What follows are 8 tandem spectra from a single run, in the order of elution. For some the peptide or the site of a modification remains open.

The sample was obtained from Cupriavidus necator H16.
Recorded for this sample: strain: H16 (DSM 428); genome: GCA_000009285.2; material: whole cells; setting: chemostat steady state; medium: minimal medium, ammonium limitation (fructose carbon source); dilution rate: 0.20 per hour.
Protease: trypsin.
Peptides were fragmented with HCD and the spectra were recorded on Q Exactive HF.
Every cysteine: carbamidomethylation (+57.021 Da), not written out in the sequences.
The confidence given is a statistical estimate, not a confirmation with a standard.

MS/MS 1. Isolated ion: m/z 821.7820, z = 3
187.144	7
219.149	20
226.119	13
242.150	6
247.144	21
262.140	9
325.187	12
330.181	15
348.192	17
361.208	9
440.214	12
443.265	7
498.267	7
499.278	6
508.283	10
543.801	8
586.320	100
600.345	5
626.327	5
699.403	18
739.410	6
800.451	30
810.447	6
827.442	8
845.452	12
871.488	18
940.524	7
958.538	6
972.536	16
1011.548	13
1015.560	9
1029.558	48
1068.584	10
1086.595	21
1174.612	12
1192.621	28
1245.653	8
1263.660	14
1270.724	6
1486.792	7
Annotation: y2 = 262.14; y3 = 361.21; y5 = 586.32; y6 = 699.40; y7 = 800.45; y8 = 871.49; y9 = 972.54; y10 = 1029.56; y11 = 1192.62; y12 = 1263.66; b2 = 247.14; b3 = 348.19; b9 = 845.45; b10 = 958.54; b11 = 1015.56; b12 = 1086.60; b14 = 1270.72; y10-H2O = 1011.55; y11-H2O = 1174.61; y12-H2O = 1245.65; y15-H2O = 1486.79; b3-H2O = 330.18; b4-H2O = 443.27; b9-H2O = 827.44; b10-H2O = 940.52; b12-H2O = 1068.58; a2 = 219.15; internal PQ = 226.12; internal AIG = 242.15; internal PQV = 325.19; internal PQVD = 440.21
Leading candidate: VFTIGGAQAIGALAYGTATLPQVDK with an M+1 precursor
Confidence: 0.99
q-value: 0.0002

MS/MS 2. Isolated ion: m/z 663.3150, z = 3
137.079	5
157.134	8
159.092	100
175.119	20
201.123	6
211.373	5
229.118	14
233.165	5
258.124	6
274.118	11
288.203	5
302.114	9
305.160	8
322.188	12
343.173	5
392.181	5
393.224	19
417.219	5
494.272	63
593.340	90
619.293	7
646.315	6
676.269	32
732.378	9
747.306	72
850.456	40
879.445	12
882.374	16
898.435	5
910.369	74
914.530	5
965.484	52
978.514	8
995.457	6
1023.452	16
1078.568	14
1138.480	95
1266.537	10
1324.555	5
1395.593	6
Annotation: y1 = 175.12; y2 = 322.19; y3 = 393.22; y4 = 494.27; y5 = 593.34; y7 = 850.46; y8 = 965.48; y9 = 1078.57; b3 = 343.17; b5 = 676.27; b6 = 747.31; b7 = 910.37; b8 = 1023.45; b9 = 1138.48; b10 = 1324.56; b11 = 1395.59; y2-NH3 = 305.16; y7-NH3++ = 417.22; a7 = 882.37; a8 = 995.46; internal VT = 201.12; internal LD = 229.12; internal WA = 258.12; internal DW-CO = 274.12; internal DW = 302.11; internal YLD = 392.18; Imm-W = 159.09
Leading candidate: RADW[Dioxidation]DAYLDWAVTAFR
Confidence: 0.85
Alternatives: something else - 0.15
Mass error: +0.4 ppm | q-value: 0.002

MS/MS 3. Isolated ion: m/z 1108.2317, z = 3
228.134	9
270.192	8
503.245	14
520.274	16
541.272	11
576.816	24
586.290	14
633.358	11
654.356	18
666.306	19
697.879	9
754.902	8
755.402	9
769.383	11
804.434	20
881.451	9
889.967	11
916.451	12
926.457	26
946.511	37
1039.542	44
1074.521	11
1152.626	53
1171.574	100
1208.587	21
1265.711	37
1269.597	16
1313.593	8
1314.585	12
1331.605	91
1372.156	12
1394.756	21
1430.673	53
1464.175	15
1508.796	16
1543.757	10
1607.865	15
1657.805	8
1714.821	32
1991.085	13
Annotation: y5 = 541.27; y6 = 654.36; y7 = 769.38; y8 = 916.45; y10 = 1074.52; y11 = 1171.57; y11++ = 586.29; y12 = 1331.61; y12++ = 666.31; y13 = 1430.67; y14 = 1543.76; y15 = 1657.81; y16 = 1714.82; b2 = 270.19; b8 = 926.46; b9 = 1039.54; b9++ = 520.27; b10 = 1152.63; b10++ = 576.82; b11 = 1265.71; b11++ = 633.36; b12 = 1394.76; b12++ = 697.88; b13 = 1508.80; b13++ = 754.90; b14 = 1607.87; b14++ = 804.43; b16++ = 889.97; b17++ = 946.51; b18 = 1991.09; y12-H2O = 1313.59; y12-NH3 = 1314.59; b16-NH3++ = 881.45; internal NL = 228.13; b13++ isotope = 755.40
Leading candidate: LRPEDESVLLIENVGNLVCPSAFDLGEAHK with an M+1 precursor
Confidence: 0.99
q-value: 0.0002

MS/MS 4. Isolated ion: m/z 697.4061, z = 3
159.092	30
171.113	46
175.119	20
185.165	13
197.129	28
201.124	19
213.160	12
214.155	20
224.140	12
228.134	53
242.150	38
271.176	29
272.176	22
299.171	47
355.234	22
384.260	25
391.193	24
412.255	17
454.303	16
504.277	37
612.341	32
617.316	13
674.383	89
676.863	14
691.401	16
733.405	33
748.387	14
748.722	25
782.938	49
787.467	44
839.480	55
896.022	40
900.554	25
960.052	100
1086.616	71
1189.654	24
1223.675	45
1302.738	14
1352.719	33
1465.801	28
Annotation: y1 = 175.12; y3 = 391.19; y4 = 504.28; y6 = 674.38; y7 = 787.47; y8 = 900.55; y10 = 1086.62; y11 = 1223.68; y11++ = 612.34; y12 = 1352.72; y12++ = 676.86; y13 = 1465.80; y13++ = 733.41; y14++ = 782.94; y15++ = 839.48; y16++ = 896.02; y18++ = 960.05; b2 = 171.11; b3 = 228.13; b4 = 299.17; b5 = 412.26; b12 = 1189.65; b13 = 1302.74; a4 = 271.18; a5 = 384.26; p-NH3+++ = 691.40; internal LV-CO = 185.17; internal LS = 201.12; internal LV = 213.16; internal IGA = 242.15; internal IGAL = 355.23
Leading candidate: GIGALLVIEHGEILGILSER with an M+1 precursor
Confidence: 0.99
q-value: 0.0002

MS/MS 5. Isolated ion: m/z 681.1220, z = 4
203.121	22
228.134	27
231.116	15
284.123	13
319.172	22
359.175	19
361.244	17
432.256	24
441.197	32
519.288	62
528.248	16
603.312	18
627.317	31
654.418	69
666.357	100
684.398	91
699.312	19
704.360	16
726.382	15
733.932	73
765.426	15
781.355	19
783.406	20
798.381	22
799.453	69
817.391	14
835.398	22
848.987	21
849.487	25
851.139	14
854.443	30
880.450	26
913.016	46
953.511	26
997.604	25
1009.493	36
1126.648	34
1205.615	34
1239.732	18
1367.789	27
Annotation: y3 = 361.24; y6 = 654.42; y9 = 997.60; y10 = 1126.65; y11 = 1239.73; y13 = 1367.79; y13++ = 684.40; y14++ = 733.93; y15++ = 799.45; y16++ = 848.99; y18++ = 913.02; b7 = 699.31; b8 = 798.38; b8-NH3 = 781.36; internal MV-CO = 203.12; internal VGA = 228.13; internal MV = 231.12; internal PN[Deamidated]A = 284.12; internal GAVM = 359.18; internal PN[Deamidated]ALM = 528.25; internal PN[Deamidated]ALMV = 627.32; y16++ isotope = 849.49
Leading candidate: GNPN[Deamidated]ALMVVGAVMVGAIETNKPPVTLK
Confidence: 0.45
Alternatives: GN[Deamidated]PNALMVVGAVMVGAIETNKPPVTLK - 0.40; something else - 0.15
Too few site-determining ions to place the modification firmly.

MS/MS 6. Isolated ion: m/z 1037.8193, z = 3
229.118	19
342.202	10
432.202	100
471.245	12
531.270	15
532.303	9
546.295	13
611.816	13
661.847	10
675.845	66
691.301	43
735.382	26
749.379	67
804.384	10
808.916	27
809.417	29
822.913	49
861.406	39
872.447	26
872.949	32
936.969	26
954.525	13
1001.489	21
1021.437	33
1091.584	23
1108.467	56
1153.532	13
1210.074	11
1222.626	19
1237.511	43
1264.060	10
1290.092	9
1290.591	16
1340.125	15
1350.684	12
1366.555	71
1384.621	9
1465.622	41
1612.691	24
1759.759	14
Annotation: y3 = 432.20; y4 = 531.27; y5 = 691.30; y6 = 804.38; y7 = 861.41; y8 = 1021.44; y9 = 1108.47; y10 = 1237.51; y11 = 1366.56; y12 = 1465.62; y13 = 1612.69; y14 = 1759.76; y22++ = 1384.62; b2 = 229.12; b3 = 342.20; b4 = 471.25; b8 = 954.53; b9 = 1091.58; b9++ = 546.30; b10 = 1222.63; b10++ = 611.82; b11 = 1350.68; b11++ = 675.85; b12++ = 749.38; b13++ = 822.91; b14++ = 872.45; b15++ = 936.97; b16++ = 1001.49; b19++ = 1153.53; b20++ = 1210.07; b21++ = 1290.09; b14++ isotope = 872.95; b21++ isotope = 1290.59
Leading candidate: DLLEIVRDHMQFFVEESCGICVPCR with an M+2 precursor
Confidence: 0.99
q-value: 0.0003

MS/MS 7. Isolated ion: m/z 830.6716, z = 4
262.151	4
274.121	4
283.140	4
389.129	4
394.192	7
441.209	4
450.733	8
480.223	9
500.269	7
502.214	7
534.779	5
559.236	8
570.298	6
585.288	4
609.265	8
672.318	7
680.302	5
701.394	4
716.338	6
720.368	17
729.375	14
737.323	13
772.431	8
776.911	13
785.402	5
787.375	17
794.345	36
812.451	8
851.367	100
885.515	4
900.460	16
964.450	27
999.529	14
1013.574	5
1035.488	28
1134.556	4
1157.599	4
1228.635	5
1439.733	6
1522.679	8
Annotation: y2 = 262.15; y4 = 480.22; y5 = 609.27; y6 = 680.30; y7 = 737.32; y8 = 794.35; y9 = 851.37; y10 = 964.45; y11 = 1035.49; y12 = 1134.56; y16 = 1522.68; b2 = 274.12; b7 = 716.34; b8 = 787.38; b9 = 900.46; b10 = 999.53; b12 = 1157.60; b13 = 1228.64; b15-H2O = 1439.73; internal GDTD = 389.13
Leading candidate: LCGSGLQAIVSAAQTILLGDTDVAIGGGAESMSR with an M+1 precursor
Confidence: 0.99
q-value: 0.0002

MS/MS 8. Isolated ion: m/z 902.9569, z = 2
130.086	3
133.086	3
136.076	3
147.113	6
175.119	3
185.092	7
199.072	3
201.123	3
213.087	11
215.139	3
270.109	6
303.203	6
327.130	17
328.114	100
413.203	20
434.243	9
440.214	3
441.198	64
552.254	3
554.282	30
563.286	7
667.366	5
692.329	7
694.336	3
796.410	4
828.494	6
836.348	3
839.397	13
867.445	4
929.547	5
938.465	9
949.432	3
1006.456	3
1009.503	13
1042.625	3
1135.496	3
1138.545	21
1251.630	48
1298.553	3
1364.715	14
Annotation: y1 = 147.11; y3 = 303.20; y4 = 434.24; y5 = 563.29; y6 = 692.33; y7 = 839.40; y8 = 938.47; y9 = 1009.50; y10 = 1138.55; y11 = 1251.63; y12 = 1364.72; b2 = 213.09; b3 = 328.11; b4 = 441.20; b5 = 554.28; b6 = 667.37; b7 = 796.41; b8 = 867.45; y1-NH3 = 130.09; a2 = 185.09; a4 = 413.20
Leading candidate: [Delta:H(2)C(2)]-DADLIIEAVFEEMGVK
Confidence: 0.90
Mass error: +1.5 ppm | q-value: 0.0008